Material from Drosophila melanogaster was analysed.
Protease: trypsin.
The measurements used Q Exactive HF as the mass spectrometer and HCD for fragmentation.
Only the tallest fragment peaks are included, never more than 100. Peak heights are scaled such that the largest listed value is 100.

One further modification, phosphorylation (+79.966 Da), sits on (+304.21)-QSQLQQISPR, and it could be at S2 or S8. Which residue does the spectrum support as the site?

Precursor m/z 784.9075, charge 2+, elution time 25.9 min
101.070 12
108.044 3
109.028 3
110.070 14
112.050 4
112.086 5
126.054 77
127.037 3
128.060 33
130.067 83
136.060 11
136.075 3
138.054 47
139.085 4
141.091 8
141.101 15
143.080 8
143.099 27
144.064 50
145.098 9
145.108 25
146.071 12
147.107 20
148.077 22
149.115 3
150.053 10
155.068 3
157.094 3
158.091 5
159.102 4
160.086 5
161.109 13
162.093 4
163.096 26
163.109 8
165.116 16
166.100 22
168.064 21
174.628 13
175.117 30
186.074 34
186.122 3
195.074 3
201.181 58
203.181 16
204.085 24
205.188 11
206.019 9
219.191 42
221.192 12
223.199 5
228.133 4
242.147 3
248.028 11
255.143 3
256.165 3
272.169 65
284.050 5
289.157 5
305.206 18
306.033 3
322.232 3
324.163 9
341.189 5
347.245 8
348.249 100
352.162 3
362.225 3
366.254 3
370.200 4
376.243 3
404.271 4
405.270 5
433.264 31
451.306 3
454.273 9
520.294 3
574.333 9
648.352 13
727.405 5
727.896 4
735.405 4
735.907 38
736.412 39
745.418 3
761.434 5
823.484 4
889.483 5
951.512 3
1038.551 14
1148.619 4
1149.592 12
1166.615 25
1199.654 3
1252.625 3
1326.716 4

The site is S8, and the peptide is written (+304.21)-QSQLQQIS(+79.97)PR. There is a fit between b3+ at 648.352, b4+ at 761.434 and b5+ at 889.483 and S8, and none between b3+ at 648.352, b4+ at 761.434 and b5+ at 889.483 and S2.

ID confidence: very strong
Matched peaks: 175.117 is y1+, 272.169 is y2+, 433.264 is b1+, 520.294 is b2+, 648.352 is b3+, 761.434 is b4+, 889.483 is b5+, 158.091 is y1-NH3+, 255.143 is y2-NH3+, 341.189 is y3-H3PO4+, 454.273 is y4-H3PO4+, 951.512 is y8-H3PO4+, 1038.551 is y9-H3PO4+, 1199.654 is b8-H3PO4+, 405.270 is a1+, 735.907 is precursor-H3PO4++, 101.070 is immonium Q, 112.086 is immonium R-NH3, 305.206 is cleaved tag, 736.412 is precursor-H3PO4++ M+1